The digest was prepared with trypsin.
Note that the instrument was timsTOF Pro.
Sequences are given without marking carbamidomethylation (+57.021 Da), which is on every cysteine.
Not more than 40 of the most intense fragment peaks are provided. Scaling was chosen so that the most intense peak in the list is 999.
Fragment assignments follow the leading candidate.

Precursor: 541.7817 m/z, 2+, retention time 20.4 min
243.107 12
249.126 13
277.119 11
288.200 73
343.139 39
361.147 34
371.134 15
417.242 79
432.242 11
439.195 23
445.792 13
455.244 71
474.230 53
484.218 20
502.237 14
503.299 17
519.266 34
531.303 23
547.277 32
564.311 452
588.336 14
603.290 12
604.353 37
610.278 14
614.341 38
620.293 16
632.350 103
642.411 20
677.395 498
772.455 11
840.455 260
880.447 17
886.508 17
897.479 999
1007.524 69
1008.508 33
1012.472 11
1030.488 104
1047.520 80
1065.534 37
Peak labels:
288.200 y2 +LR
417.242 y3 +E
564.311 y4 +F
677.395 y5 +L
840.455 y6 +Y
897.479 y7 +G
243.107 b3 +GQG
547.277 y4-NH3
880.447 y7-NH3
1007.524 y8-H2O
1008.508 y8-NH3
277.119 internal-FE
Interpretation: GQGYLFELR
ID confidence: secure
PTMs: none; Chemical formula: C50H75N13O14; Mass error: -6.3 ppm; Intensity explained: 74%; Backbone bonds with an ion: 6 of 8; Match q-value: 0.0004; Stretches of unproven order: G1-Q2, L8-R9